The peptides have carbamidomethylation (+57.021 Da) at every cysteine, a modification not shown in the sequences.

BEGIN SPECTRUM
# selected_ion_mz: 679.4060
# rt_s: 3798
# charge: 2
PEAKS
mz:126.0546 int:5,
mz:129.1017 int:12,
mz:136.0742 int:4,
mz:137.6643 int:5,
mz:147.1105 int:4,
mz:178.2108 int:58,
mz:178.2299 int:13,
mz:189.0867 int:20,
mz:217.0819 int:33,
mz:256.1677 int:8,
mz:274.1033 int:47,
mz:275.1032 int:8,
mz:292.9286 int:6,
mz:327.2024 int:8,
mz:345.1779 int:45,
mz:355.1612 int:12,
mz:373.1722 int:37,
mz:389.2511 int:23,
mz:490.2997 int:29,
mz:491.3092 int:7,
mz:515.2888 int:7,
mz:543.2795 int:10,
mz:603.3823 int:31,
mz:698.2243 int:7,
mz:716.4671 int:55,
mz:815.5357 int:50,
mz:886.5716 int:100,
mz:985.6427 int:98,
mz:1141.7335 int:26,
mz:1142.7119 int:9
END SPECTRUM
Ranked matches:
1) SEGVVAVLLTK[GG]K (confidence 0.99)
Modifications: a diglycine remnant of ubiquitin on K11
Monoisotopic mass: 1356.7977 Da
Mass error: -0.2 ppm
Intensity explained: 83%
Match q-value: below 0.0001
Protein's organism: Homo sapiens
Neutral mass: 1356.797 Da
Ions assigned: 147.11 [y1] | 389.25 [y2] | 490.30 [y3] | 603.38 [y4] | 716.47 [y5] | 815.54 [y6] | 886.57 [y7] | 985.64 [y8] | 1141.73 [y10] | 217.08 [b2] | 274.10 [b3] | 373.17 [b4] | 543.28 [b6] | 129.10 [y1-H2O] | 355.16 [b4-H2O] | 189.09 [a2] | 345.18 [a4] | 256.17 [internal GVV] | 327.20 [internal GVVA]

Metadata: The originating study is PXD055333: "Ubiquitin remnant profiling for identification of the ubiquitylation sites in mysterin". The sample derives from Homo sapiens. Sample conditions: strain: HEK293T; material: cells; genotype: mysterin RING finger mutant (H4014N) overexpression; extract: K-ε-GG ubiquitin remnant peptide enrichment. Protease for the digest: trypsin. Instrument: Orbitrap Fusion Lumos; fragmentation: HCD.